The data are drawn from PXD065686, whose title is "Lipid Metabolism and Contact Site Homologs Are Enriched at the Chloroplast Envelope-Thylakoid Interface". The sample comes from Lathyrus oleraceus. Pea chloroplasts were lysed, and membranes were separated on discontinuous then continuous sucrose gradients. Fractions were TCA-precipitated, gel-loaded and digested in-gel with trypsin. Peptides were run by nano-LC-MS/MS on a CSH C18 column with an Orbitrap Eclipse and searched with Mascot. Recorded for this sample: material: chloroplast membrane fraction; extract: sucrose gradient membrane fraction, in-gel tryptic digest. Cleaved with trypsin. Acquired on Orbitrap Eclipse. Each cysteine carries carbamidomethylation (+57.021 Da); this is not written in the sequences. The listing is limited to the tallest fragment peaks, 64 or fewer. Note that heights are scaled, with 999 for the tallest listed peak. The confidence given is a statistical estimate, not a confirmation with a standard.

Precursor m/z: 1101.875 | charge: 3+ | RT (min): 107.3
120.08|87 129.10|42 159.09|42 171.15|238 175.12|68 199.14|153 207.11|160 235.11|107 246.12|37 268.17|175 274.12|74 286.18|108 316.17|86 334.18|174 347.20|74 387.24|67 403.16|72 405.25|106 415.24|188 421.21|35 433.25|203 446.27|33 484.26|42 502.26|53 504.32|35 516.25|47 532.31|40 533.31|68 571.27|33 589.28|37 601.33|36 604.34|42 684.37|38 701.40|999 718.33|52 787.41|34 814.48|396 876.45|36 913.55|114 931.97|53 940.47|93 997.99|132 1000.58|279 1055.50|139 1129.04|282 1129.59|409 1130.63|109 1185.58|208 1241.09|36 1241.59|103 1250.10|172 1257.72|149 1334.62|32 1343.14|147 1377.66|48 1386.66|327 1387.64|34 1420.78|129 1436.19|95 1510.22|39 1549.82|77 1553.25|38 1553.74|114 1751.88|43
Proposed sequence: VVSFVSWELFDDQSDEYKESVLPASVTAR
Reliability: firm
Also possible: none in contention
Molecular formula: C149H223N35O50 | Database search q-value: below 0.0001 | Protein: transketolase (KIW84_066448, A0A9D4WI64) | Position in protein: 653-681 | Taxon: Pisum sativum | Measured neutral mass: 3302.603 Da
Annotated peaks:
ion	m/z
y1 +R	175.12
y3 +TA	347.20
y4 +V	446.27
y5 +S	533.31
y6 +A	604.34
y7 +P	701.40
y8 +L	814.48
y9 +V	913.55
y10 +S	1000.58
y12 +KE	1257.72
y13 +Y	1420.78
y14 +E	1549.82
y16 +SD	1751.88
y16^2+	876.45
y17^2+ +Q	940.47
y18^2+ +D	997.99
y19^2+ +D	1055.50
y20^2+ +F	1129.04
y21^2+ +L	1185.58
y22^2+ +E	1250.10
y23^2+ +W	1343.14
y24^2+ +S	1386.66
y25^2+ +V	1436.19
y27^2+ +SF	1553.25
b2 +VV	199.14
b3 +S	286.18
b4 +F	433.25
b5 +V	532.31
y7-NH3	684.37
y17-NH3^2+	931.97
y22-H2O^2+	1241.09
y22-NH3^2+	1241.59
y23-NH3^2+	1334.62
b3-H2O	268.17
b4-H2O	415.24
b6-H2O	601.33
b7-H2O	787.41
b24-NH3^2+	1377.66
a2	171.15
a4	405.25
a5	504.32
int SF-CO	207.11
int SF	235.11
int SW-CO	246.12
int SW	274.12
int VSF-H2O	316.17
int VSF	334.18
int SWE	403.16
int EYK	421.21
int SWEL	516.25
imm(F)	120.08
imm(W)	159.09
y27^2+ 13C	1553.74